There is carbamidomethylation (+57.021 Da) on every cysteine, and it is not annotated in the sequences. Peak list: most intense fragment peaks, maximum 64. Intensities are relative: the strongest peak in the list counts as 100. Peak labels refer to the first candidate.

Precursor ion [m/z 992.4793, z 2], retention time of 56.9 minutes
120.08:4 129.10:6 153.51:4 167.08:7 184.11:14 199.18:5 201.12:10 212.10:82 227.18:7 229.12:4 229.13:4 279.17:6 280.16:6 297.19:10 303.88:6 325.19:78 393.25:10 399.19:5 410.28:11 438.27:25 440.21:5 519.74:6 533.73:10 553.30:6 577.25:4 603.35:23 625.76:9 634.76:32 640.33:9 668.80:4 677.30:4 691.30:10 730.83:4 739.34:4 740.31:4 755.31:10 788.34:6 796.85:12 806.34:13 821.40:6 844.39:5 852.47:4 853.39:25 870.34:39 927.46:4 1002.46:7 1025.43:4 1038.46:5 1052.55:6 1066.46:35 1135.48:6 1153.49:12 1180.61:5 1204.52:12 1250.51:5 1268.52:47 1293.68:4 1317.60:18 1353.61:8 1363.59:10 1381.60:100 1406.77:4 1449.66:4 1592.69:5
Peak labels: 1381.60 (b12+); 212.10 (int PN); 325.19 (int LPN); 1268.52 (b11+); 870.34 (b7+); 1066.46 (b9+); 634.76 (b11++); 438.27 (int LPNL); 853.39 (b15++); 603.35 (y5+); 1317.60 (b12-CH4SO+); 184.11 (int PN-CO); 806.34 (b7-CH4SO+); 1204.52 (b11-CH4SO+); 796.85 (b14++); 1153.49 (b10+); 533.73 (b9++); 691.30 (b12++); 755.31 (b6+); 201.12 (a2+); 1363.59 (b12-H2O+); 625.76 (b11-H2O++); 1353.61 (a12+); 1002.46 (b9-CH4SO+); 227.18 (int LL); 1135.48 (b10-H2O+); 279.17 (y2+); 788.34 (b14-NH3++); 399.19 (int DPVS); 1250.51 (b11-H2O+); 1592.69 (b14+); 1038.46 (a9+); 199.18 (int LL-CO); 844.39 (b15-H2O++); 440.21 (int DLPN); 120.08 (immonium F); 229.12 (b2+); 577.25 (b10++); 730.83 (b13-H2O++)
Sequence: DIQNM[Oxidation]HDPVSDLPNLLF
How sure: 98%
Mods: oxidation on M5; Precursor error: +1.6 ppm; Cleavages seen: 9 of 16; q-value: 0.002; Protein: Nebulette (NEBL, O76041); Protein positions: 272-288; Measured neutral mass: 1982.944 Da; Stretches of unproven order: D1-I2, Q3-H6, P8-V9, P13-N14, L16-F17

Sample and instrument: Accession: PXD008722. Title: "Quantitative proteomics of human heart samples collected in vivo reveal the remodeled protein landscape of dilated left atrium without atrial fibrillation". The material is from Homo sapiens. Sample details: material: right atrium biopsy; clinical group: mitral valve regurgitation; fraction: 9. Protease for the digest: trypsin. MS instrument: Q Exactive | fragmentation: HCD.